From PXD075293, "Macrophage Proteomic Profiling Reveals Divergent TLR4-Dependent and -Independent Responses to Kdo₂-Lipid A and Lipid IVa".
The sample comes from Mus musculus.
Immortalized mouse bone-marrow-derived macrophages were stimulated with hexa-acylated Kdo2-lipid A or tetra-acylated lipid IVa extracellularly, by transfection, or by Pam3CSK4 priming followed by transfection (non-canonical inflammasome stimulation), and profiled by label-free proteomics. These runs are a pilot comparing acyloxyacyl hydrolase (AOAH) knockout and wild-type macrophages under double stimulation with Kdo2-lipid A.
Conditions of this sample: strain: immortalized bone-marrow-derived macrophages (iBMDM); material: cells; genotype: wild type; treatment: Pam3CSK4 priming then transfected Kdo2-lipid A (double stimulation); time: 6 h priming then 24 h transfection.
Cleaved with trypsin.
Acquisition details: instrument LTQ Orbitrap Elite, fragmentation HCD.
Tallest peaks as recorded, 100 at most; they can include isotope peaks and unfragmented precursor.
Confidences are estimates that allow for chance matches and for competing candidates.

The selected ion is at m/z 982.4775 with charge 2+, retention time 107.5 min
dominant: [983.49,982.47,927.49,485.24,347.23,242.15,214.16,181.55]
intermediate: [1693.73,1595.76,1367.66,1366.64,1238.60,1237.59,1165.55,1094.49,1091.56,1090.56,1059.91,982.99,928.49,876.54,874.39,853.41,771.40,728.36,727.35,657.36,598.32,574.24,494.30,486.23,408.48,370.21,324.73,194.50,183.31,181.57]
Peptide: [+57.0215]-IAQDLEM[+15.9949]YGVNYFSIK
Probability correct: 0.75
Explained peaks: {"214.16": "a2", "242.15": "b2", "347.23": "y3", "370.21": "b3", "485.24": "b4", "494.30": "y4", "598.32": "b5", "657.36": "y5", "727.35": "b6", "728.36": "b6 13C", "771.40": "y6", "874.39": "b7", "927.49": "y8", "928.49": "y8 13C", "982.47": "precursor 2+", "1090.56": "y9", "1091.56": "y9 13C", "1094.49": "b9", "1237.59": "y10", "1238.60": "y10 13C", "1366.64": "y11"}